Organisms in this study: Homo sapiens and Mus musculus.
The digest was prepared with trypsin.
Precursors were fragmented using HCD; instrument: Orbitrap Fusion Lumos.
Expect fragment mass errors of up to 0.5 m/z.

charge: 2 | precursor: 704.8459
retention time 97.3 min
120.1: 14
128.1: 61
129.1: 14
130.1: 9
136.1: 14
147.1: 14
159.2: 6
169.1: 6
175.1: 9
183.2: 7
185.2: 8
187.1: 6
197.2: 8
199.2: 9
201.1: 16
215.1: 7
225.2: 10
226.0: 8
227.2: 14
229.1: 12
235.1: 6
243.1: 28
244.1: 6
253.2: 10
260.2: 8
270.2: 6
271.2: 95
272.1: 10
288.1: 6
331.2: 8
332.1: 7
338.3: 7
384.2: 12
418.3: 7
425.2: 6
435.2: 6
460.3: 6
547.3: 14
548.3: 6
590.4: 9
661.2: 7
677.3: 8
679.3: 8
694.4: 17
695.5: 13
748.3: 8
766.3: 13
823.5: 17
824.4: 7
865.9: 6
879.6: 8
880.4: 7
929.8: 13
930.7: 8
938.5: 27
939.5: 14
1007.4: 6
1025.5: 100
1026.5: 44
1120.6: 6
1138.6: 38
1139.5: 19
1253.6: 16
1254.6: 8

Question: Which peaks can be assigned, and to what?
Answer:
* 147.1 = y1
* 260.2 = y2
* 331.2 = y3
* 460.3 = y4
* 547.3 = y5
* 694.4 = y6
* 823.5 = y7
* 938.5 = y8
* 1025.5 = y9
* 1138.6 = y10
* 1253.6 = y11
* 271.2 = b2
* 384.2 = b3
* 677.3 = y6-NH3
* 1007.4 = y9-H2O
* 1120.6 = y10-H2O
* 253.2 = b2-H2O
* 128.1 = a1
* 243.1 = a2 or y2-NH3
* 120.1 = immonium F
* 548.3 = y5 13C
* 824.4 = y7 13C
* 939.5 = y8 13C
* 1026.5 = y9 13C
* 1139.5 = y10 13C
* 1254.6 = y11 13C

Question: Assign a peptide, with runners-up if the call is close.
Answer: [+42.0106]-LDISDEFSEAIK
Reliability: high, 85%